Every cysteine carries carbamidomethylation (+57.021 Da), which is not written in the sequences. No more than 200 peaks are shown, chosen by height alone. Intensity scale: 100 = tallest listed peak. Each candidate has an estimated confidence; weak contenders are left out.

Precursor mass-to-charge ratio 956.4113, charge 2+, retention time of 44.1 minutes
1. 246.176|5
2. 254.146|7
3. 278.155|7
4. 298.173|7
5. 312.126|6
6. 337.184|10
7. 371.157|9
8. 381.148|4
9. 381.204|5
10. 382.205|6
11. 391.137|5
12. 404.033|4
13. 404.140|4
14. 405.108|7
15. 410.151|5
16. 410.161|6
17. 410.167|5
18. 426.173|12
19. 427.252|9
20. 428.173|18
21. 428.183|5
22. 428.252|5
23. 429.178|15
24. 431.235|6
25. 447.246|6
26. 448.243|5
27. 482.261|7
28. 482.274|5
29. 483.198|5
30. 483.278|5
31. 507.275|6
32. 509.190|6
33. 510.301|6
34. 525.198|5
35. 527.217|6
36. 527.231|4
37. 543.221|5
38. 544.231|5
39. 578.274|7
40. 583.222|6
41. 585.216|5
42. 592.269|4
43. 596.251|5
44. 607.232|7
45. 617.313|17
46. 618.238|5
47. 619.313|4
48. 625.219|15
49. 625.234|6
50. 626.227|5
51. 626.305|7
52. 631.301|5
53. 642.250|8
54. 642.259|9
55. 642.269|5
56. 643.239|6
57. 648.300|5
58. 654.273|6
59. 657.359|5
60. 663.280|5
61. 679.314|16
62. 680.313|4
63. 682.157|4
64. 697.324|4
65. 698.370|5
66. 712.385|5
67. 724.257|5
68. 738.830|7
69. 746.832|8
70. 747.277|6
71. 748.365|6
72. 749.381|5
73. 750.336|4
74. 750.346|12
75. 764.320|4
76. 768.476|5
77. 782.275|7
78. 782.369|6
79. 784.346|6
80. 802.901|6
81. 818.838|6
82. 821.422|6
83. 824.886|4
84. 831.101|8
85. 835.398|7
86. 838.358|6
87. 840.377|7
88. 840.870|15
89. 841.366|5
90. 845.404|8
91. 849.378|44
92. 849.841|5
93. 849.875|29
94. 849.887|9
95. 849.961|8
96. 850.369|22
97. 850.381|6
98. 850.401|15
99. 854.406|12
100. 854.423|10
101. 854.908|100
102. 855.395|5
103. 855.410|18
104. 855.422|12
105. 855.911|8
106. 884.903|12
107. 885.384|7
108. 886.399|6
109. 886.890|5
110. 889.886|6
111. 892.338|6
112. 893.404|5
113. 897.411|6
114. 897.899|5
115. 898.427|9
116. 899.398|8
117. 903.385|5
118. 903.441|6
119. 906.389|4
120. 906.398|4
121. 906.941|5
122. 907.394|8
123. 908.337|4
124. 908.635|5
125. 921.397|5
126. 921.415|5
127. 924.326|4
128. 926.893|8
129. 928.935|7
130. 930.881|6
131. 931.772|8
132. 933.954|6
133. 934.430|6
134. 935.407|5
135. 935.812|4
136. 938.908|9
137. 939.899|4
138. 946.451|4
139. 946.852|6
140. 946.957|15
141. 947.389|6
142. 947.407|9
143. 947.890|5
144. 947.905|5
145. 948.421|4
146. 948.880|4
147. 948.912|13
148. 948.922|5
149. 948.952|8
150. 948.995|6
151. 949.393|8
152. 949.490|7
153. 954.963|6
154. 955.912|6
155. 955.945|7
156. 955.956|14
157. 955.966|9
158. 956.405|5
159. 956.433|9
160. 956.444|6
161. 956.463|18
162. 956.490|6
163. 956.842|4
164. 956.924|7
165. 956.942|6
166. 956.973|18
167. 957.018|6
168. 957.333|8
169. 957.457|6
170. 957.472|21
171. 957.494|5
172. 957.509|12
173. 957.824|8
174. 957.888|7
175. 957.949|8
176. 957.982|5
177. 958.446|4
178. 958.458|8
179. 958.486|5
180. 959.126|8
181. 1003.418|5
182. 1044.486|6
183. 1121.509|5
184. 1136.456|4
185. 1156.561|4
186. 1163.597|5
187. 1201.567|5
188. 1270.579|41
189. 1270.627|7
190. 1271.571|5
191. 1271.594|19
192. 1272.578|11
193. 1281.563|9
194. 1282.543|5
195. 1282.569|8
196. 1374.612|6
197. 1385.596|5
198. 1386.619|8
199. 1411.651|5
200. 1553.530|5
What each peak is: 679.314 -> y6, 750.346 -> y7 +A, 897.411 -> y8 +F, 1044.486 -> y9 +F, 1270.579 -> y11 +PE, 1385.596 -> y12 +D, 849.378 -> y15++ +PNT, 906.398 -> y16++ +N, 312.126 -> b3 +[Carbamyl]-GNP, 426.173 -> b4 +N, 527.217 -> b5 +T, 642.250 -> b6 +D, 840.377 -> y15-H2O++, 840.870 -> y15-NH3++, 897.899 -> y16-NH3++, 625.219 -> b6-NH3, 947.407 -> p-H2O++, 654.273 -> internal PNTDPE, 626.227 -> b6-NH3 isotope, 680.313 -> y6 isotope, 841.366 -> y15-NH3++ isotope, 849.875 -> y15++ isotope, 849.887 -> y15++ isotope, 850.381 -> y15++ 2nd isotope, 947.905 -> p-H2O++ isotope
Possible identities:
#1 [Carbamyl]-GNPNTDPEFFAGDCTVK	good, 85%
PTMs: carbamylation on the N-terminus; Elemental formula: C81H118N22O30S; Calculated mass: 1910.8105 Da; Cleavages seen: 10 of 16; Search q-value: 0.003; Measured neutral mass: 1910.808 Da

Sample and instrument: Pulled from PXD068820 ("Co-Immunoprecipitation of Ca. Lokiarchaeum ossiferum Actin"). Biological source: Candidatus Lokiarchaeum ossiferum. Experimental condition: material: formaldehyde-crosslinked cell lysate; treatment: anti-Lokiactin antibody pull-down; extract: immunoprecipitation, on-bead digest. enzyme=trypsin. The instrument used was timsTOF HT.